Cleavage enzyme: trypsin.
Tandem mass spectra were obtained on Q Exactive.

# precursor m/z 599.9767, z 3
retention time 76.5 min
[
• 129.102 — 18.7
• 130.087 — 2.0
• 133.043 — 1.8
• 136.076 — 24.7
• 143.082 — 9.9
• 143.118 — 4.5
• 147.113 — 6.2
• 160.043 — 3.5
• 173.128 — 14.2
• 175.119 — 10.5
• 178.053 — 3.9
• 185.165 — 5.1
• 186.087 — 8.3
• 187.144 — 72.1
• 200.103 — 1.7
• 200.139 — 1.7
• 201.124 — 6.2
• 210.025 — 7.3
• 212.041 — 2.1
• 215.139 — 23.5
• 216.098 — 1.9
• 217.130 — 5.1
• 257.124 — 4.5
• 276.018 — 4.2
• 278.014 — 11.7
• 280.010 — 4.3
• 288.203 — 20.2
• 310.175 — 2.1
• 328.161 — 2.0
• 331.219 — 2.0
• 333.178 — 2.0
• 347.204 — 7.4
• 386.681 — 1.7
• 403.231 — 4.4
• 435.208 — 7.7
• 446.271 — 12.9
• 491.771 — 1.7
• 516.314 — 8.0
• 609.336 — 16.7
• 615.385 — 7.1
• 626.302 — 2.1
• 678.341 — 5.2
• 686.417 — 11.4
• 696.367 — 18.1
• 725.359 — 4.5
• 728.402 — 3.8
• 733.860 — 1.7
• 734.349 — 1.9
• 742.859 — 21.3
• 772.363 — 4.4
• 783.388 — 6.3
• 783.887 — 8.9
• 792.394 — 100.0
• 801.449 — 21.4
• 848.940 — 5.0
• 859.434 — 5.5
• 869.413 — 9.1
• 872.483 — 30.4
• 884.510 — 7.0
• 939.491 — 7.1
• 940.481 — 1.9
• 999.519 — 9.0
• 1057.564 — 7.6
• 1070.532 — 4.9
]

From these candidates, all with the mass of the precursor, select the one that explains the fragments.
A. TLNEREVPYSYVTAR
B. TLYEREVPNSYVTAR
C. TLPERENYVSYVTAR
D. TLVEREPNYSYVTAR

The peptide is TLVEREPNYSYVTAR (D).

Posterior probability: 0.99
Labelled peaks:
  175.119 y1+
  347.204 y3+
  446.271 y4+
  609.336 y5+
  696.367 y6+
  859.434 y7+
  1070.532 y9+
  678.341 y11++
  742.859 y12++
  792.394 y13++
  848.940 y14++
  215.139 b2+
  728.402 b6+
  939.491 b8+
  733.860 y12-H2O++
  734.349 y12-NH3++
  783.388 y13-H2O++
  783.887 y13-NH3++
  187.144 a2+
  173.128 internal-VT-CO
  201.124 internal-VT
  136.076 imm Y
Likely co-fragmented peptide: AAGQADAVIDLR (2+), giving b2+ 143.082, b3+ 200.103, y2+ 288.203, b4+ 328.161, y3+ 403.231, y4+ 516.314, y5+ 615.385, y6+ 686.417, y7+ 801.449, y8+ 872.483, y10+ 1057.564